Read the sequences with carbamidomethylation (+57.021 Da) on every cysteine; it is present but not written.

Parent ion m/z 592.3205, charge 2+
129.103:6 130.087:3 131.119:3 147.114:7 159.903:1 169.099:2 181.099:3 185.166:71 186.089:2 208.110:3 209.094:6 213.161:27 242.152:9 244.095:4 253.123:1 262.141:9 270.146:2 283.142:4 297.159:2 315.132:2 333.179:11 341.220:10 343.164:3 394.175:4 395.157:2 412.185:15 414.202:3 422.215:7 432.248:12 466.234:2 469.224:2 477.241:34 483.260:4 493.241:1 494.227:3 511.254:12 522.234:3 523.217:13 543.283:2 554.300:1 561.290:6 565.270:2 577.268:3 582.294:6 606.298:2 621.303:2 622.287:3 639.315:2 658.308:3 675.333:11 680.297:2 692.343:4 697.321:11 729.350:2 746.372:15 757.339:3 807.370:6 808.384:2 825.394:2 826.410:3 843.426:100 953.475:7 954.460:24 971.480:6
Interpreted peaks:
- 147.114: y1 +K
- 262.141: y2 +D
- 333.179: y3 +A
- 432.248: y4 +V
- 561.290: y5 +E
- 675.333: y6 +N
- 746.372: y7 +A
- 843.426: y8 +P
- 422.215: y8 2+
- 971.480: y9 +Q
- 213.161: b2 +VI
- 341.220: b3 +Q
- 129.103: y1-H2O
- 130.087: y1-NH3
- 543.283: y5-H2O
- 658.308: y6-NH3
- 729.350: y7-NH3
- 953.475: y9-H2O
- 954.460: y9-NH3
- 477.241: y9-H2O 2+
- 185.166: a2
- 169.099: internal-PA
- 186.089: internal-AN
- 242.152: internal-IQ
- 244.095: internal-NE
- 283.142: internal-PAN
- 297.159: internal-QPA
- 315.132: internal-ANE
- 343.164: internal-NEV
- 412.185: internal-PANE
- 414.202: internal-ANEV
- 511.254: internal-PANEV
- 582.294: internal-PANEVA
First choice: VIQPANEVADK (99%)
Modifications: none | Error: +1.7 ppm | Matched intensity: 81% | Source protein: RE1-silencing transcription factor-like isoform X4 (LOC113493546, A0A7E5VGK3) | Protein positions: 615-625 | Organism: Trichoplusia ni | Order not fixed by the main ion series: V1-I2

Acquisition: Species sampled: Trichoplusia ni. Recorded for this sample: strain: High Five cells; material: purified recombinant human UBR4/KCMF1/CALM1 complex with copurified insect proteins; extract: HisTrap affinity and size-exclusion purification. Protease for the digest: trypsin. MS2 spectra: HCD, acquired on Orbitrap Exploris 480.